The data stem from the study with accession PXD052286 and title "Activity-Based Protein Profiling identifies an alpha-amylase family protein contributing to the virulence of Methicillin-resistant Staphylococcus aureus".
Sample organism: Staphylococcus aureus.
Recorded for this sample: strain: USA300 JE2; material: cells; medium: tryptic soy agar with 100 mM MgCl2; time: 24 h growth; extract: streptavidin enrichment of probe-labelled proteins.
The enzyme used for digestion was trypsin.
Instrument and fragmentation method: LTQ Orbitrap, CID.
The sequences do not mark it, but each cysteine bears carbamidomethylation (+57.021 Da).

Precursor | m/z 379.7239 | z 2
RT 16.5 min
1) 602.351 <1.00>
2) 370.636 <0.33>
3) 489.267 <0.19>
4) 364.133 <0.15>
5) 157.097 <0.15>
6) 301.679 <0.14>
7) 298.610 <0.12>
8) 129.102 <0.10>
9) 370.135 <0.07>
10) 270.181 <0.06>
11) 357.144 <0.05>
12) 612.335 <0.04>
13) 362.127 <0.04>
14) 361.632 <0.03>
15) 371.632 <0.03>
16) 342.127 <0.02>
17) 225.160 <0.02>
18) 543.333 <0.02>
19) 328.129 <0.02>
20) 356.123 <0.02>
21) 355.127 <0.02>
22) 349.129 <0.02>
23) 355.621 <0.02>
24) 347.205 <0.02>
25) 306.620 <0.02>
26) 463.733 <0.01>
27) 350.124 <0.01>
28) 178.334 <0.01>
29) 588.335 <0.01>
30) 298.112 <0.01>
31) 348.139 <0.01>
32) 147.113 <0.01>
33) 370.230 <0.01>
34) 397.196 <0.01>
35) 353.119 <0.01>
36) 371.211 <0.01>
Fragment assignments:
* 602.351 = y5
* 489.267 = y4
* 157.097 = b2
* 301.679 = y5^2
* 129.102 = a2
* 270.181 = b3
* 612.335 = b6
* 147.113 = y1
* 371.211 = prec-17^2
Match: GVIDQVK [toss-up]